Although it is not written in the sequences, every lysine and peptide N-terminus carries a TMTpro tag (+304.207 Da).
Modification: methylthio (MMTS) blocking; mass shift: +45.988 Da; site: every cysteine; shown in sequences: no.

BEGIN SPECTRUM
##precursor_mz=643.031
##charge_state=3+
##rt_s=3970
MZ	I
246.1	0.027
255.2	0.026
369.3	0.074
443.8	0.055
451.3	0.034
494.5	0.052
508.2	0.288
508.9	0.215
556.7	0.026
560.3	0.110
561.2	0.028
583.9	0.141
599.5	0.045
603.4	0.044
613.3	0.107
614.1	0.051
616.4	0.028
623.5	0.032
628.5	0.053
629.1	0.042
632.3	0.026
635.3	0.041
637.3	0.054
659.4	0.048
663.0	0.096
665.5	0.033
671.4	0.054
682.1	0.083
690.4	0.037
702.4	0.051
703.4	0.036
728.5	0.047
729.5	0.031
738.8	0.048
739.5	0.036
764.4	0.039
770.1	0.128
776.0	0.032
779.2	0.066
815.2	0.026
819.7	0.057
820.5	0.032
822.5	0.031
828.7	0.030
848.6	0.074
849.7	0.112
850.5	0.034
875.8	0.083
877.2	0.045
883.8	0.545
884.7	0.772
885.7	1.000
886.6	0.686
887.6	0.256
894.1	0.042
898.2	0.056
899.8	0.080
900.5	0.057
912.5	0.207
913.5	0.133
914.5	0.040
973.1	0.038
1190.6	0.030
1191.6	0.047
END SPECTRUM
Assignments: b3++ (508.2), y8 (912.5), y8 M+1 (913.5), b8-H2O++ (770.1), b5++ (613.3), b6++ (663.0), b8++ (779.2), y6 (702.4), b7++ (728.5), b10++ (877.2), y5 (603.4), b9++ (828.7), y10 (1190.6), y2-NH3 (255.2)
ID: KCEPIVMTVPR
Probability correct: 99%
PTMs: only the fixed ones
Calculated mass: 1926.0750 Da
Share of listed intensity explained: 19%
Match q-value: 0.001
Measured neutral mass: 1926.071 Da
Stretches of unproven order: C2-E3, P4-I5

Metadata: The sample was prepared from Homo sapiens. Digestion of the proteins employed trypsin. Acquired on Orbitrap Fusion Lumos with CID. Fragment tolerance: 0.5 m/z.